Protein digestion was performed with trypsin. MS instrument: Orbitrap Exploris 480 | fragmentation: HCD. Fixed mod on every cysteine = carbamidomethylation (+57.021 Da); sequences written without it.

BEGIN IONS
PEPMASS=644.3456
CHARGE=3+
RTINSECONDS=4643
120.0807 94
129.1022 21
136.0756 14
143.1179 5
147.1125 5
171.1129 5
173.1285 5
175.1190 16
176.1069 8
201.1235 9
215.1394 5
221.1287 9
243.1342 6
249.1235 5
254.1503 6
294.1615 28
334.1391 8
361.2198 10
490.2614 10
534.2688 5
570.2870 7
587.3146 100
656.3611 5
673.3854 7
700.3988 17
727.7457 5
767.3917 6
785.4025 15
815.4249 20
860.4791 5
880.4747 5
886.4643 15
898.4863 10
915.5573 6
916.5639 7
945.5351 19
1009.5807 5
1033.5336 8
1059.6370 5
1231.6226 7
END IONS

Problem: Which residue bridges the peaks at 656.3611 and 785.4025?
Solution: Taking the difference yields 129.0414, in agreement with glutamate (E), residue mass 129.0426.

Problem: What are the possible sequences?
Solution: IGVGSLEELFADIPESVR
Estimated probability: 0.99

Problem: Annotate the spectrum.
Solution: 120.0807 Imm-F; 143.1179 a2; 171.1129 b2; 173.1285 SL-CO internal; 175.1190 y1; 201.1235 SL internal; 215.1394 LE-CO internal; 243.1342 LE internal; 294.1615 y5++; 334.1391 FAD internal; 361.2198 y3; 490.2614 y4; 570.2870 y5-NH3; 587.3146 y5; 656.3611 b7; 700.3988 y6; 767.3917 b8-H2O; 785.4025 b8; 815.4249 y7; 880.4747 b9-H2O; 886.4643 y8; 898.4863 b9; 1033.5336 y9; 1231.6226 b12

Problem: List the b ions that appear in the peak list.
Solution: b2, b7, b8, b9 and b12.

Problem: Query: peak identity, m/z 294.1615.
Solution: That peak, m/z 294.1615, is y5++: the last 5 residues (PESVR), charge 2+.